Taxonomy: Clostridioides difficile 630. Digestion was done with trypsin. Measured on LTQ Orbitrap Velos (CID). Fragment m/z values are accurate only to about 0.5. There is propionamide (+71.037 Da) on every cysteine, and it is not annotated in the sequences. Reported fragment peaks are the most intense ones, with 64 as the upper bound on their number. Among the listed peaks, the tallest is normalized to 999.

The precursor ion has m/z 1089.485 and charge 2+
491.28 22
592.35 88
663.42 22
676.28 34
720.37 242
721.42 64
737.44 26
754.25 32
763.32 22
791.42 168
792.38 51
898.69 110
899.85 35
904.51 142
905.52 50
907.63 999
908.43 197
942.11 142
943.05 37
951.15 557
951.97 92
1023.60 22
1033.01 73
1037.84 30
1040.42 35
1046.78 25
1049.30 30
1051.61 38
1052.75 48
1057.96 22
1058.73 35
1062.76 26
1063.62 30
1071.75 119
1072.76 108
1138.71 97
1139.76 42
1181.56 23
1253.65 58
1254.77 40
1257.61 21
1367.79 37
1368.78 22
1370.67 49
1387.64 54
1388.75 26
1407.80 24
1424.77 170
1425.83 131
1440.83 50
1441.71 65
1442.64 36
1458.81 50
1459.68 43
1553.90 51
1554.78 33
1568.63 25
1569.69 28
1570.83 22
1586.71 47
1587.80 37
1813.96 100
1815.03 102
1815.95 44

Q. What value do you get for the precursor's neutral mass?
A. In daltons, 2176.955, from (m/z − 1.00728) × 2.

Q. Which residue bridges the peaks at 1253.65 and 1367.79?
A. Between the peaks lies a gap of 114.14, matching asparagine (N), for which the residue mass is 114.04.

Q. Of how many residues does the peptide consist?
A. Residue count: 20.

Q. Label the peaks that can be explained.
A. {"491.28": "y4", "592.35": "y5", "663.42": "y6", "720.37": "y7", "721.42": "y7 13C", "737.44": "b6-17", "754.25": "b6", "791.42": "y8", "792.38": "y8 13C", "898.69": "y17-18(2+)", "904.51": "y9", "905.52": "y9 13C", "907.63": "y17(2+)", "942.11": "y18-18(2+)", "951.15": "y18(2+)", "1040.42": "b9", "1051.61": "y10", "1138.71": "y11", "1139.76": "y11 13C", "1253.65": "y12", "1254.77": "y12 13C", "1257.61": "b11-17", "1367.79": "y13", "1368.78": "y13 13C", "1370.67": "b12-17", "1387.64": "b12", "1388.75": "b12 13C", "1424.77": "y14", "1425.83": "y14 13C", "1441.71": "b13-17", "1442.64": "b13-17 13C", "1458.81": "b13", "1459.68": "b13 13C", "1553.90": "y15", "1554.78": "y15 13C", "1568.63": "b15-18", "1569.69": "b15-17", "1570.83": "b15-17 13C", "1586.71": "b15", "1587.80": "b15 13C", "1813.96": "y17", "1815.03": "y17 13C"}

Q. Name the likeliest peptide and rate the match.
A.
  NYSPYEGNDSFLAGATENTK (prob. 99%)